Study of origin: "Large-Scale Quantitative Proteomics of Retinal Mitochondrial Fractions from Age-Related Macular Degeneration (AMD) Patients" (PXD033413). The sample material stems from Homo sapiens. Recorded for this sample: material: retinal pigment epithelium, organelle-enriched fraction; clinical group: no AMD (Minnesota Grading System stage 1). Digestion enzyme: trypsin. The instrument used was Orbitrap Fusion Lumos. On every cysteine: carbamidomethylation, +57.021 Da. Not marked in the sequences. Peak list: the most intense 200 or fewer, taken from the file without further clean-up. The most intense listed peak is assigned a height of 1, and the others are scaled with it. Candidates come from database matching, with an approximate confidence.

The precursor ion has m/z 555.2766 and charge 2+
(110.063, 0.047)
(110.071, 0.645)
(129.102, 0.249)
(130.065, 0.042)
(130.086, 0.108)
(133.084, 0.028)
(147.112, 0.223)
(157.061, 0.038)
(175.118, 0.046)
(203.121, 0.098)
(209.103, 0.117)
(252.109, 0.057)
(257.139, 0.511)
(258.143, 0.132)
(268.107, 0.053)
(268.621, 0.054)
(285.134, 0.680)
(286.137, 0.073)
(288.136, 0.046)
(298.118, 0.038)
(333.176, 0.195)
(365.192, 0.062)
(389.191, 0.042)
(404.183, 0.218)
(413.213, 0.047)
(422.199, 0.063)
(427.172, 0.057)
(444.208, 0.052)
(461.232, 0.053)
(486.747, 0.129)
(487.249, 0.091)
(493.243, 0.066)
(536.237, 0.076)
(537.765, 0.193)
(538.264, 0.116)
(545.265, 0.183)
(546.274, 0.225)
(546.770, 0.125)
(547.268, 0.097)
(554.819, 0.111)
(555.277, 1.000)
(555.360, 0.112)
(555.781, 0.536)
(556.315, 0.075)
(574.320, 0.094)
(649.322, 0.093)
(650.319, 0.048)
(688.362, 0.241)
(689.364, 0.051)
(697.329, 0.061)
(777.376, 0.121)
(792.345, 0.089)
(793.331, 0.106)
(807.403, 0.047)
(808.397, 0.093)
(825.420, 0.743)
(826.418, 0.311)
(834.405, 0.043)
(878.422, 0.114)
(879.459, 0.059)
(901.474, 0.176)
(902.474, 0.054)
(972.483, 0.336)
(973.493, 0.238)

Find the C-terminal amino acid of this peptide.
That is lysine (K).

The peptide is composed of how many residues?
A total of 9 residues.

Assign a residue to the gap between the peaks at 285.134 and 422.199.
Gap 137.065: histidine (H), residue mass 137.059.

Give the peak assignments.
110.071: Imm-H, 129.102: y1-H2O, 130.086: y1-NH3, 147.112: y1, 252.109: int(HN), 257.139: a2, 258.143: y2-H2O, 268.621: b4++, 285.134: b2, 286.137: b2 iso1, 333.176: y3, 365.192: int(HNL), 389.191: b6++, 404.183: b3-H2O, 413.213: y7++, 422.199: b3, 444.208: y4-NH3, 461.232: y4, 486.747: y8++, 487.249: y8++ iso1, 536.237: b4, 546.274: prec-H2O++, 546.770: prec-H2O++ iso1, 547.268: prec-H2O++ iso2, 555.277: prec++, 555.781: prec++ iso1, 574.320: y5, 649.322: b5, 650.319: b5 iso1, 688.362: y6, 689.364: y6 iso1, 777.376: b6, 807.403: y7-H2O, 808.397: y7-NH3, 825.420: y7, 826.418: y7 iso1, 834.405: b7, 972.483: y8, 973.493: y8 iso1

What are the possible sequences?
HFHNLQGEK (prob. 99%)

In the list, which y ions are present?
y1, y3, y4, y5, y6, y7 and y8.